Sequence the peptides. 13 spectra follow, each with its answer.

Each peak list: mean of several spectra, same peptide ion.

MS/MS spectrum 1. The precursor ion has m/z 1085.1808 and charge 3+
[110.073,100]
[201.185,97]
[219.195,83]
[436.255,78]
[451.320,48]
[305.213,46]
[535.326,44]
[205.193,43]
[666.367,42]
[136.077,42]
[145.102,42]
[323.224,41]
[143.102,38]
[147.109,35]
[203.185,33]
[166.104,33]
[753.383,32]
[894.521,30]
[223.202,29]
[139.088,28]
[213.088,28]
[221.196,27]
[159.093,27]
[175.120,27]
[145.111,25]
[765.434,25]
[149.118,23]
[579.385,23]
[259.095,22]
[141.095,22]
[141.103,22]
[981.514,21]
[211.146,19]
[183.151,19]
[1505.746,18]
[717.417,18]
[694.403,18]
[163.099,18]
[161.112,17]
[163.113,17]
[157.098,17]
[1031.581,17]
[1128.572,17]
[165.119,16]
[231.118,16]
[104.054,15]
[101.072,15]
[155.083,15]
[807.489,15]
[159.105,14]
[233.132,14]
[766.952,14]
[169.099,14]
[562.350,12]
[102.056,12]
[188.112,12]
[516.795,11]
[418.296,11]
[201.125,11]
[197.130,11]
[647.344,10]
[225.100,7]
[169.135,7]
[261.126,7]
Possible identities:
1) [+304.2054]-MVMVSEFFNEDDPDFDHSLDQK[+304.2054] (99%)
PTMs: an iTRAQ 8-plex tag on the N-terminus and an iTRAQ 8-plex tag on K22
Molecular formula: C129[13C]14H213N33[15N]2O47S2
Theoretical neutral mass: 3252.5205 Da
Protein match: Spermidine/putrescine import ATP-binding protein PotA (potA, P69874)
Location: 338-359
Identified fragments: y1 451.320 | y2 579.385 | y3 694.403 | y4 807.489 | y5 894.521 | y6 1031.581 | y8^2 647.344 | y10 1505.746 | y10^2 753.383 | b1 436.255 | b2 535.326 | b3 666.367 | b4 765.434 | b6 981.514 | b7 1128.572 | y2-NH3 562.350 | immonium Q 101.072 | immonium E 102.056 | immonium M 104.054 | immonium H 110.073 | tag ion 305.213

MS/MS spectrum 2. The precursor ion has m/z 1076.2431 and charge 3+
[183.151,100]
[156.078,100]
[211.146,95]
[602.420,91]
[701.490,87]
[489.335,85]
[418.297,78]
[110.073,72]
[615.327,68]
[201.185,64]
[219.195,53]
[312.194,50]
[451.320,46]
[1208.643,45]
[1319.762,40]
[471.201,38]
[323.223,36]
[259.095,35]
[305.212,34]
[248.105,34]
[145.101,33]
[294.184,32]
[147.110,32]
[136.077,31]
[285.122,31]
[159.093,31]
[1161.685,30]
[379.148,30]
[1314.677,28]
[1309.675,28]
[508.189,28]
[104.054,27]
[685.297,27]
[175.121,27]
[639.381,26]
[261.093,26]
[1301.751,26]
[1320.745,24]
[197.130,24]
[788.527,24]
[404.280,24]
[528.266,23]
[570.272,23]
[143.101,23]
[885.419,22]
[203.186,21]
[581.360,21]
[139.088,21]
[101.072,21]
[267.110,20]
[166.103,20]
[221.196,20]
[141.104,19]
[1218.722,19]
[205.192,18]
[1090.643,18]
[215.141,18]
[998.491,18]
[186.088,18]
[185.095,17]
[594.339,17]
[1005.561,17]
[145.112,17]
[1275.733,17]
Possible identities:
1) [+304.2054]-LAIVSTSNAGTPLTTDATPLLTVDVWEH (99%)
PTMs: an iTRAQ 8-plex tag on the N-terminus
Molecular formula: C137[13C]7H232N35[15N]O47
Theoretical neutral mass: 3225.7076 Da
Protein match: Superoxide dismutase [Fe] (sodB, P0AGD3)
Location: 134-161
Identified fragments: y1 156.078 | y2 285.122 | y3 471.201 | y4 570.272 | y5 685.297 | y7 885.419 | y8 998.491 | y10 1208.643 | y11 1309.675 | b1 418.297 | b2 489.335 | b3 602.420 | b4 701.490 | b5 788.527 | b8 1090.643 | b9 1161.685 | b10 1218.722 | b11 1319.762 | y2-H2O 267.110 | b11-H2O 1301.751 | internal-PL-CO 183.151 | internal-NA 186.088 | internal-LT-H2O 197.130 | internal-PL 211.146 | internal-LT 215.141 | internal-TPL-H2O 294.184 | internal-TPL 312.194 | internal-PLTTD 528.266 | internal-PLLTVD 639.381 | immonium H 110.073 | immonium W 159.093 | tag ion 305.212 | b11 iso1 1320.745

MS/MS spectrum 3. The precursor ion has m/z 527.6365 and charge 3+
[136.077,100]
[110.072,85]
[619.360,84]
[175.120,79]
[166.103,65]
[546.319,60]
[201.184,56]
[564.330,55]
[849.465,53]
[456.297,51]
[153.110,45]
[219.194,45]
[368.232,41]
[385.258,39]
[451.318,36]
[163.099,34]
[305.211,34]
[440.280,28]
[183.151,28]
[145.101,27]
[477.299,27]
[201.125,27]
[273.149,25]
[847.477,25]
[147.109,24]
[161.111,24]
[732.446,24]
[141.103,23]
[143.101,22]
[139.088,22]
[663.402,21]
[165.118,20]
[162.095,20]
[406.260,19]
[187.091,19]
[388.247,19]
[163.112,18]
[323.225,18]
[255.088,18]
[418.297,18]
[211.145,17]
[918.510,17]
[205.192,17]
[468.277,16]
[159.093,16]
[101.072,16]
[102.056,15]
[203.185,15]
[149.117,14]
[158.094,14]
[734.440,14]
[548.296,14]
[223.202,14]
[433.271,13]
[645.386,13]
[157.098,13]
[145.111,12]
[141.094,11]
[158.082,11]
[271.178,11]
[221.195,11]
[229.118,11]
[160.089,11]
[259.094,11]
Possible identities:
1) [+304.2054]-TASVADIYAPIR (99%)
PTMs: an iTRAQ 8-plex tag on the N-terminus
Molecular formula: C64[13C]7H117N18[15N]O21
Theoretical neutral mass: 1579.8877 Da
Protein match: Formate dehydrogenase, nitrate-inducible, major subunit (fdnG, P24183)
Location: 265-276
Identified fragments: y1 175.120 | y3 385.258 | y4 456.297 | y5 619.360 | y6 732.446 | y7 847.477 | y8 918.510 | b1 406.260 | b2 477.299 | b3 564.330 | b4 663.402 | b5 734.440 | b6 849.465 | y1-NH3 158.094 | y2-NH3 271.178 | y3-NH3 368.232 | b3-H2O 546.319 | b4-H2O 645.386 | internal-PI-CO 183.151 | internal-DI-CO 201.125 | internal-PI 211.145 | internal-DI 229.118 | immonium Y 136.077 | tag ion 305.211

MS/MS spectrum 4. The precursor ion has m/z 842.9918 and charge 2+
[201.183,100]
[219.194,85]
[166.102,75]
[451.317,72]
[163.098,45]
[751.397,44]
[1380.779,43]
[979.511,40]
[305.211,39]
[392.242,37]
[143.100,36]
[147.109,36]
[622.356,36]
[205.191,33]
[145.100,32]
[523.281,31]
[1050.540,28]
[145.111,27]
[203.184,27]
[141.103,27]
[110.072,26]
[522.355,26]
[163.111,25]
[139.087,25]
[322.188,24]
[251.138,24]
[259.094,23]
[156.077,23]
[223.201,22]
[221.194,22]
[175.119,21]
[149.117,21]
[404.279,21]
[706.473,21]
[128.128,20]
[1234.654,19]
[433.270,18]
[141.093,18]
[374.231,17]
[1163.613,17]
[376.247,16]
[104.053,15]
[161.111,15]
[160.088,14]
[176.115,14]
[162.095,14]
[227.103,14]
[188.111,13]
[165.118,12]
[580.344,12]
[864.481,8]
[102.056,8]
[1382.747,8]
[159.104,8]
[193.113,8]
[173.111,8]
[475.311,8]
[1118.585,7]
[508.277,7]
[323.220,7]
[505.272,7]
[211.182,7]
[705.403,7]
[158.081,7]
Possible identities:
1) [+304.2054]-SMVELDALAK[+304.2054] (99%)
PTMs: an iTRAQ 8-plex tag on the N-terminus and an iTRAQ 8-plex tag on K10
Molecular formula: C60[13C]14H129N17[15N]2O22S
Theoretical neutral mass: 1683.9691 Da
Protein match: Trehalose-6-phosphate phosphatase (otsB, P31678)
Location: 63-72
Identified fragments: y1 451.317 | y2 522.355 | y4 706.473 | b1 392.242 | b2 523.281 | b3 622.356 | b4 751.397 | b5 864.481 | b6 979.511 | b7 1050.540 | b8 1163.613 | b9 1234.654 | b2-H2O 505.272 | immonium E 102.056 | immonium M 104.053 | tag ion 305.211

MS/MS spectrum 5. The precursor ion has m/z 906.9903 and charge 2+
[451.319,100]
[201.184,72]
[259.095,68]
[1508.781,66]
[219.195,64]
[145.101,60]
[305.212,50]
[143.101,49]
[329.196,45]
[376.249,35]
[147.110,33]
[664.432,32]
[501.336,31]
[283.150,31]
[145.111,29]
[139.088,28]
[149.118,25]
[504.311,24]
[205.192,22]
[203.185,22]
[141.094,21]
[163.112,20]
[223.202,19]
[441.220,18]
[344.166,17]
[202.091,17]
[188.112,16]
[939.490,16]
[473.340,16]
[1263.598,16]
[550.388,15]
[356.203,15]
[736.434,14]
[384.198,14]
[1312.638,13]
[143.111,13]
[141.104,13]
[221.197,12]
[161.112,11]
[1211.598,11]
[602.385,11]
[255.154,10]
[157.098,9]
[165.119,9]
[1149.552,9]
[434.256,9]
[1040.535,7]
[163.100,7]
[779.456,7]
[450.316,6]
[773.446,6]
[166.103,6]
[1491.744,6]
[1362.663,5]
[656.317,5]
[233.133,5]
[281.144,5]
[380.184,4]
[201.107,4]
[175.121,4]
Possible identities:
1) [+304.2054]-PVTGNTC[+57.0215]DNVK[+304.2054] (99%)
PTMs: an iTRAQ 8-plex tag on the N-terminus, carbamidomethylation on C7 and an iTRAQ 8-plex tag on K11
Molecular formula: C62[13C]14H129N21[15N]2O25S
Theoretical neutral mass: 1811.9661 Da
Protein match: Outer membrane protein A (ompA, P0A910)
Location: 305-315
Identified fragments: y1 451.319 | y2 550.388 | y3 664.432 | y4 779.456 | y5 939.490 | y6 1040.535 | y8 1211.598 | y9 1312.638 | b2 501.336 | b3 602.385 | b5 773.446 | b8 1149.552 | b9 1263.598 | b10 1362.663 | a2 473.340 | tag ion 305.212

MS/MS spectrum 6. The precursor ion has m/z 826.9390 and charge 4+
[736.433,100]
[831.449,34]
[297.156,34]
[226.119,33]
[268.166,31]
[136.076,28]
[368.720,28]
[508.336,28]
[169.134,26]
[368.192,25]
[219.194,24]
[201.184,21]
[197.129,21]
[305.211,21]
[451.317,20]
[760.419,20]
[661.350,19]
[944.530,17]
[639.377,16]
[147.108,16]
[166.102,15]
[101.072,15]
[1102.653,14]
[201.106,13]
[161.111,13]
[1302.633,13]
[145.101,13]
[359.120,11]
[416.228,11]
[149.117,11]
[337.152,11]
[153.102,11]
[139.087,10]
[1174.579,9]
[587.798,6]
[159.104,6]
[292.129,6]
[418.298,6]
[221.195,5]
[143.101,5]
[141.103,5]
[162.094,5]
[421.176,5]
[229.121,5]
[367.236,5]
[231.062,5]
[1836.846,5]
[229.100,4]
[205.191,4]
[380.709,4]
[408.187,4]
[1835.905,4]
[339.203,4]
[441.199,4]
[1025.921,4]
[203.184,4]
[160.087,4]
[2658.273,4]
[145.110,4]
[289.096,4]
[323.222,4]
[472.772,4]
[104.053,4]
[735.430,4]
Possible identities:
1) [+304.2054]-PGSDVALDDQLYQEPQAAPVAVPMGK[+304.2054] (90%)
PTMs: an iTRAQ 8-plex tag on the N-terminus and an iTRAQ 8-plex tag on K26
Molecular formula: C132[13C]14H234N36[15N]2O46S
Theoretical neutral mass: 3303.7271 Da
Protein match: Replication restart protein DnaT (dnaT, P0A8J2)
Location: 63-88
Identified fragments: y1 451.317 | y2 508.336 | y3 639.377 | y4 736.433 | y4^2 368.720 | y8 1102.653 | y12^2 735.430 | b4 661.350 | b5 760.419 | b6 831.449 | b7 944.530 | b9 1174.579 | b10 1302.633 | b14 1835.905 | internal-PV-CO 169.134 | internal-PV 197.129 | internal-PM-CO 201.106 | internal-PQ 226.119 | internal-PM 229.100 | internal-LD 229.121 | internal-DD 231.062 | internal-APV 268.166 | internal-YQ 292.129 | internal-PQA 297.156 | internal-AAPV 339.203 | internal-DDQ 359.120 | internal-PVAV 367.236 | internal-PQAA 368.192 | internal-YQE 421.176 | immonium Q 101.072 | immonium M 104.053 | immonium Y 136.076 | tag ion 305.211

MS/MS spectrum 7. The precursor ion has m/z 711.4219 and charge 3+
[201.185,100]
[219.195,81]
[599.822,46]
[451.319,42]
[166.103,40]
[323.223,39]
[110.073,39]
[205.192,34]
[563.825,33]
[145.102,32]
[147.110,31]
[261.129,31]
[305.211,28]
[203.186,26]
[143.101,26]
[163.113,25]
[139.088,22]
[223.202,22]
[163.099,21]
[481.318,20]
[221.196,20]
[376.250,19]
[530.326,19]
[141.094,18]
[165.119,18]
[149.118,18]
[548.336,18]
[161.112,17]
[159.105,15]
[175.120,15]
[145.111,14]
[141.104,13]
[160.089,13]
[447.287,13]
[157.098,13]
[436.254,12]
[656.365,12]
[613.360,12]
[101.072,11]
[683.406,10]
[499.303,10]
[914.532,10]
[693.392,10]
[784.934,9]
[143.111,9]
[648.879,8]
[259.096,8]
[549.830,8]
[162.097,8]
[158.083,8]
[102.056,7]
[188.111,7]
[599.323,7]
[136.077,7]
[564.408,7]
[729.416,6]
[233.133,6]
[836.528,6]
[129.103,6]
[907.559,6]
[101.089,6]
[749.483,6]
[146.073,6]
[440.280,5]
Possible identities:
1) [+304.2054]-MK[+304.2054]EEVASGQIK[+304.2054] (90%)
PTMs: an iTRAQ 8-plex tag on the N-terminus, an iTRAQ 8-plex tag on K2 and an iTRAQ 8-plex tag on K11
Molecular formula: C72[13C]21H162N23[15N]3O27S
Theoretical neutral mass: 2131.2439 Da
Protein match: Multidrug resistance protein MdtE (mdtE, P37636)
Location: 222-232
Identified fragments: y1 451.319 | y2 564.408 | y4 749.483 | y6 907.559 | b1 436.254 | b3^2 499.303 | b4^2 563.825 | b5^2 613.360 | b6^2 648.879 | b9^2 784.934 | immonium Q 101.072 | immonium E 102.056 | tag ion 305.211

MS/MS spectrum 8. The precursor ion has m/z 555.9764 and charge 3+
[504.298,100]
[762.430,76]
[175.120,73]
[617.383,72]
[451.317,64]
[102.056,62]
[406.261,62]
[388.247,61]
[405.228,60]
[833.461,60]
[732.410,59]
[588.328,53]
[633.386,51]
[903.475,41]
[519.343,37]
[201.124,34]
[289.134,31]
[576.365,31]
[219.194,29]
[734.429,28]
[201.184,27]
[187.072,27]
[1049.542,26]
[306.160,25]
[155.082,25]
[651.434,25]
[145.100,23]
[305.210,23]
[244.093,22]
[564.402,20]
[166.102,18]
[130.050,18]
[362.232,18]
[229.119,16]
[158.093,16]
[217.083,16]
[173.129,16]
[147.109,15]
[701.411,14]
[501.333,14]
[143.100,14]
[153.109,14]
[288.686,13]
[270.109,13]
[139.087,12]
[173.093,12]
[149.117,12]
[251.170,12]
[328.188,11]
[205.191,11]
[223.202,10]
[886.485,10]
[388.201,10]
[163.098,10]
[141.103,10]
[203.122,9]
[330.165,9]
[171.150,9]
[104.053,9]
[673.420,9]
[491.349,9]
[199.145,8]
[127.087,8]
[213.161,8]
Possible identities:
1) [+304.2054]-TLGGEATDIVVMR (99%)
PTMs: an iTRAQ 8-plex tag on the N-terminus
Molecular formula: C64[13C]7H124N19[15N]O23S
Theoretical neutral mass: 1664.9074 Da
Identified fragments: y1 175.120 | y2 306.160 | y3 405.228 | y3^2 203.122 | y4 504.298 | y5 617.383 | y6 732.410 | b1 406.261 | b2 519.343 | b3 576.365 | b4 633.386 | b5 762.430 | b6 833.461 | b8 1049.542 | y1-NH3 158.093 | y2-NH3 289.134 | y3-NH3 388.201 | y8-H2O 886.485 | b2-H2O 501.333 | a2 491.349 | a5 734.429 | internal-AT-CO 145.100 | internal-AT-H2O 155.082 | internal-VV-CO 171.150 | internal-AT 173.093 | internal-GE 187.072 | internal-VV 199.145 | internal-DI-CO 201.124 | internal-IV 213.161 | internal-TD 217.083 | internal-DI 229.119 | internal-GGE 244.093 | internal-DIV 328.188 | internal-TDI 330.165 | immonium E 102.056 | immonium M 104.053 | tag ion 305.210

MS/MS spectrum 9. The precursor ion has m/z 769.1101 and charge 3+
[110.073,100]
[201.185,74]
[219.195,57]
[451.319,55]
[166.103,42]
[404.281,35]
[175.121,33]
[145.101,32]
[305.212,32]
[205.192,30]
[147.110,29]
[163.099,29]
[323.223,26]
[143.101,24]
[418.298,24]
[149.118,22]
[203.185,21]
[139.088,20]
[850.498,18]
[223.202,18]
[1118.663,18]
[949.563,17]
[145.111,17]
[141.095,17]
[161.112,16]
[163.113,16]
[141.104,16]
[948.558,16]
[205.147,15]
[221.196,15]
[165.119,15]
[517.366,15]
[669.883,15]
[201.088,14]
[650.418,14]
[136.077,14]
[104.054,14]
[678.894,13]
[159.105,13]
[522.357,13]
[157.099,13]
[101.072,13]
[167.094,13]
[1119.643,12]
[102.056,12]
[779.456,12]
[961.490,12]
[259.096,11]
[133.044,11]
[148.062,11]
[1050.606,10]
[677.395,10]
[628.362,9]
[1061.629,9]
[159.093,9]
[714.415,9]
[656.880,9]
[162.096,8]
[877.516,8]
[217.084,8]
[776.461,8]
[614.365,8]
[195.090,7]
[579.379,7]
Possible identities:
1) [+304.2054]-VLC[+57.0215]VTALGHTVAEAQK[+304.2054] (99%)
PTMs: an iTRAQ 8-plex tag on the N-terminus, carbamidomethylation on C3 and an iTRAQ 8-plex tag on K16
Molecular formula: C87[13C]14H173N27[15N]2O29S
Theoretical neutral mass: 2304.3085 Da
Protein match: Phosphoribosylamine--glycine ligase (purD, P15640)
Location: 384-399
Identified fragments: y1 451.319 | y2 579.379 | y3 650.418 | y4 779.456 | y5 850.498 | y6 949.563 | y7 1050.606 | b1 404.281 | b2 517.366 | b3 677.395 | b4 776.461 | b5 877.516 | b6 948.558 | b7 1061.629 | b8 1118.663 | b9^2 628.362 | b10^2 678.894 | b10-H2O^2 669.883 | immonium Q 101.072 | immonium E 102.056 | immonium H 110.073 | immonium C(cam) 133.044 | tag ion 305.212

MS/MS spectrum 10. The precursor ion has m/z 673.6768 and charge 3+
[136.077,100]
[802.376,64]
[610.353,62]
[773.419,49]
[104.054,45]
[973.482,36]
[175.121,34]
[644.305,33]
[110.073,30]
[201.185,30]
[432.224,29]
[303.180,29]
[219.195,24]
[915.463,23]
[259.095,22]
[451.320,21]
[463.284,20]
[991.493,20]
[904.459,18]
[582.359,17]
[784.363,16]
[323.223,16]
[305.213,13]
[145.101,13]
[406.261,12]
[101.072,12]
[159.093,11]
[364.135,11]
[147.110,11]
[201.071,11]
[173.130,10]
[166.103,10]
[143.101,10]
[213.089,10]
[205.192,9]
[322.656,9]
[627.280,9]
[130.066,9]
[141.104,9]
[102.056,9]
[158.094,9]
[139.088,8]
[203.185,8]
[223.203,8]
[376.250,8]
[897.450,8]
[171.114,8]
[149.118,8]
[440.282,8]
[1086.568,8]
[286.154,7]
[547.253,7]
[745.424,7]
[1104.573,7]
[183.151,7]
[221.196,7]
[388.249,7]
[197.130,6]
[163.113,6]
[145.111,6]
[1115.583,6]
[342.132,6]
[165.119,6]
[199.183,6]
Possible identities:
1) [+304.2054]-TGFYMSLIGTPDEQR (99%)
PTMs: an iTRAQ 8-plex tag on the N-terminus
Molecular formula: C82[13C]7H139N22[15N]O28S
Theoretical neutral mass: 2018.0086 Da
Protein match: S-ribosylhomocysteine lyase (luxS, P45578)
Location: 85-99
Identified fragments: y1 175.121 | y2 303.180 | y3 432.224 | y4 547.253 | y5 644.305 | y5^2 322.656 | y7 802.376 | y8 915.463 | y10 1115.583 | b1 406.261 | b2 463.284 | b3 610.353 | b4 773.419 | b5 904.459 | b6 991.493 | b7 1104.573 | y1-NH3 158.094 | y2-NH3 286.154 | y5-NH3 627.280 | y7-H2O 784.363 | y8-H2O 897.450 | b6-H2O 973.482 | b7-H2O 1086.568 | a3 582.359 | a4 745.424 | internal-IG 171.114 | internal-PD 213.089 | internal-PDE 342.132 | immonium Q 101.072 | immonium E 102.056 | immonium M 104.054 | immonium Y 136.077 | tag ion 305.213

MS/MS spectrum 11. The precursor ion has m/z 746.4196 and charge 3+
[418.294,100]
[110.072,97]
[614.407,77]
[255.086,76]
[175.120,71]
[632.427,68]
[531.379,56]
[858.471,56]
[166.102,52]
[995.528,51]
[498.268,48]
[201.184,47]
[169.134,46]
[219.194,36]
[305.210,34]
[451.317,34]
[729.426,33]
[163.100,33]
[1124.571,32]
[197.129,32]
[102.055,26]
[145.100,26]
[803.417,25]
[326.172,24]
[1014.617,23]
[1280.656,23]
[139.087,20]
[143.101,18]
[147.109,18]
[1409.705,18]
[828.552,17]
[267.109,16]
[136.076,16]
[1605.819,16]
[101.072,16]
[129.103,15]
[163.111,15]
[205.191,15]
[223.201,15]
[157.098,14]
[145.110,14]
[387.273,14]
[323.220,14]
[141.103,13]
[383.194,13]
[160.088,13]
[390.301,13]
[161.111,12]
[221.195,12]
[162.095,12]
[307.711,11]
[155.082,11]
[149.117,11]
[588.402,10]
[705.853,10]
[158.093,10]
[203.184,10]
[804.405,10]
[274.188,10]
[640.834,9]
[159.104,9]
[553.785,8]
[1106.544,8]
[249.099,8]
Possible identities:
1) [+304.2054]-LLTPVEGVEHEDNLIVR (99%)
PTMs: an iTRAQ 8-plex tag on the N-terminus
Molecular formula: C92[13C]7H165N26[15N]O31
Theoretical neutral mass: 2236.2370 Da
Protein match: 4-diphosphocytidyl-2-C-methyl-D-erythritol kinase (ispE, P62615)
Location: 53-69
Identified fragments: y1 175.120 | y2 274.188 | y3 387.273 | y6 729.426 | y7 858.471 | y8 995.528 | y8^2 498.268 | y9 1124.571 | y11 1280.656 | y11^2 640.834 | y12 1409.705 | y14 1605.819 | y14^2 803.417 | b1 418.294 | b2 531.379 | b3 632.427 | b5 828.552 | b7 1014.617 | y1-NH3 158.093 | y9-H2O^2 553.785 | a1 390.301 | internal-GV-CO 129.103 | internal-GV 157.098 | internal-PV-CO 169.134 | internal-PV 197.129 | internal-EH-H2O 249.099 | internal-EH 267.109 | internal-PVE 326.172 | internal-PVEG 383.194 | immonium E 102.055 | immonium H 110.072 | tag ion 305.210

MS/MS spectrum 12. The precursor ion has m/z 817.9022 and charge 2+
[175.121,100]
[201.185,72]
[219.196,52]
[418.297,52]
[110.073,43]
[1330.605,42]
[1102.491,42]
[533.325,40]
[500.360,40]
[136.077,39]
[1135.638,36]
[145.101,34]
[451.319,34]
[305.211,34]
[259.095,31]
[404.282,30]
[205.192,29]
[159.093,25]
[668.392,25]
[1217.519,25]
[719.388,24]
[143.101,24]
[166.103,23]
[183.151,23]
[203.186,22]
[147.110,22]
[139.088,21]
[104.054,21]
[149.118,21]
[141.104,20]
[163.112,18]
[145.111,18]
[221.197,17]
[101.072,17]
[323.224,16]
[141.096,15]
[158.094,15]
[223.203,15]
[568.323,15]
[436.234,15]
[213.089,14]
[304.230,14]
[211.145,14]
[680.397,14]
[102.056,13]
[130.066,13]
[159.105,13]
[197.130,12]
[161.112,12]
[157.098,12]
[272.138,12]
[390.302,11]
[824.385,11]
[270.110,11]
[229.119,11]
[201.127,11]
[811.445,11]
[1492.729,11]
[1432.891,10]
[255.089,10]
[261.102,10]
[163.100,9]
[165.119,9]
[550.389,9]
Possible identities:
1) [+304.2054]-LDFMMQEFNR (99%)
PTMs: an iTRAQ 8-plex tag on the N-terminus
Molecular formula: C65[13C]7H111N18[15N]O20S2
Theoretical neutral mass: 1633.7899 Da
Protein match: Endoribonuclease YicC (yicC, P23839)
Location: 242-251
Identified fragments: y1 175.121 | y3 436.234 | y6 824.385 | y8 1102.491 | y9 1217.519 | b1 418.297 | b2 533.325 | b3 680.397 | b4 811.445 | y1-NH3 158.094 | y2-NH3 272.138 | a1 390.302 | immonium Q 101.072 | immonium E 102.056 | immonium M 104.054 | tag ion 305.211

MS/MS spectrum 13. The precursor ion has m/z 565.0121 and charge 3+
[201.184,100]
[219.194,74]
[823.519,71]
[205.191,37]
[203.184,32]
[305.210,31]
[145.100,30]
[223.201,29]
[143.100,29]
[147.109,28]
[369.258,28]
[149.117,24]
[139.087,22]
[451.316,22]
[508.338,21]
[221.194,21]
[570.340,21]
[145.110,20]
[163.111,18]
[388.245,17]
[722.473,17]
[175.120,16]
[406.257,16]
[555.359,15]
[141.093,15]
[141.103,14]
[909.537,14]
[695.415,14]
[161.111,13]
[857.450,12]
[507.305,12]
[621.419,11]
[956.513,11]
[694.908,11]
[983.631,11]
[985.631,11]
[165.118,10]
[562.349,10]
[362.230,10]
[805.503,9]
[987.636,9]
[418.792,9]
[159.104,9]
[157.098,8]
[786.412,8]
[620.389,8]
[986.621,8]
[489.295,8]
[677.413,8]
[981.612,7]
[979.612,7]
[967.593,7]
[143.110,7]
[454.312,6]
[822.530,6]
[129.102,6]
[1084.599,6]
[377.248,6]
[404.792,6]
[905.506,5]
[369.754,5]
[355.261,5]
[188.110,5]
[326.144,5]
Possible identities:
1) [+304.2054]-K[+304.2054]VASEPIGQR (90%)
PTMs: an iTRAQ 8-plex tag on the N-terminus and an iTRAQ 8-plex tag on K1
Molecular formula: C60[13C]14H129N21[15N]2O21
Theoretical neutral mass: 1692.0144 Da
Protein match: Acyl-CoA thioester hydrolase YciA (yciA, P0A8Z0)
Location: 98-107
Identified fragments: y1 175.120 | y5 570.340 | y7 786.412 | y8 857.450 | y9 956.513 | b1^2 369.258 | b2^2 418.792 | b3^2 454.312 | b5^2 562.349 | tag ion 305.210 | b1^2 iso1 369.754

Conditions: Organism: Escherichia coli. These are HCD spectra.